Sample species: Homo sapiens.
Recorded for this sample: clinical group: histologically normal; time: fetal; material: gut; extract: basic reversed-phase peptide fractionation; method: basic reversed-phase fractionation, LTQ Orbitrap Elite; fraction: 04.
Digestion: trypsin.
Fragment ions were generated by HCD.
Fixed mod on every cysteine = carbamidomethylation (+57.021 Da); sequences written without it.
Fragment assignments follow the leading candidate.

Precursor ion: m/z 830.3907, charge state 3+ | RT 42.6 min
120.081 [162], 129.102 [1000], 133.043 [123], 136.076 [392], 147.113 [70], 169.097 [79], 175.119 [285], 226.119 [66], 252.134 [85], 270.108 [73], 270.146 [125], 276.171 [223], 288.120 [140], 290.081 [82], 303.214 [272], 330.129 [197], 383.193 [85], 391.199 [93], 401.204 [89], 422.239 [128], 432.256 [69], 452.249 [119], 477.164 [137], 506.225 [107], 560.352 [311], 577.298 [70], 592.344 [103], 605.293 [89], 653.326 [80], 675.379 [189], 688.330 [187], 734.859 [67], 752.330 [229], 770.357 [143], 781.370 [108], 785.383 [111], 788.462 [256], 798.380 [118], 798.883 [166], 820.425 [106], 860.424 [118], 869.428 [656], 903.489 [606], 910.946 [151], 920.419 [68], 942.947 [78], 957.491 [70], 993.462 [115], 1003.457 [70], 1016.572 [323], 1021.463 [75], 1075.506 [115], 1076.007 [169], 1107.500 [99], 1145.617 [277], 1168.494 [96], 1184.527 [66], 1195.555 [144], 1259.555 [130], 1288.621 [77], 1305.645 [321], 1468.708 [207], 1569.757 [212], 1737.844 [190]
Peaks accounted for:
- 175.119: y1 +R
- 303.214: y2 +K
- 432.256: y3 +E
- 560.352: y4 +K
- 675.379: y5 +D
- 788.462: y6 +L
- 903.489: y7 +D
- 452.249: y7^2+
- 1016.572: y8 +I
- 1145.617: y9 +E
- 1305.645: y10 +C
- 653.326: y10^2+
- 1468.708: y11 +Y
- 734.859: y11^2+
- 1569.757: y12 +T
- 785.383: y12^2+
- 1737.844: y14 +PA
- 869.428: y14^2+
- 942.947: y15^2+ +M(+15.99)
- 1107.500: y18^2+ +DDV
- 781.370: y19^3+ +K
- 276.171: b2 +FK
- 391.199: b3 +D
- 506.225: b4 +D
- 605.293: b5 +V
- 752.330: b6 +M(+15.99)
- 920.419: b8 +PA
- 1021.463: b9 +T
- 1184.527: b10 +Y
- 1288.621: y10-NH3
- 860.424: y14-H2O^2+
- 910.946: y15-CH4SO^2+
- 1075.506: y18-CH4SO^2+
- 688.330: b6-CH4SO
- 1003.457: b9-H2O
- 577.298: a5
- 169.097: internal PA
- 252.134: internal PAT-H2O
- 270.146: internal PAT
- 290.081: internal CE
- 330.129: internal DDV
- 477.164: internal DDVM(+15.99)
- 120.081: F immonium
- 133.043: C(cam) immonium
- 136.076: Y immonium
- 1076.007: y18-CH4SO^2+ iso1
Putative peptide: FKDDVM(+15.99)PATYCEIDLDKEKR
Chance of being right: 98%
Other contenders: nothing close
Molecular formula: C107H169N27O37S2
Calculated monoisotopic mass: 2488.1614 Da
Error: -4.5 ppm
Matched intensity: 74%
Bond coverage: 18 of 19
Measured neutral mass: 2488.150 Da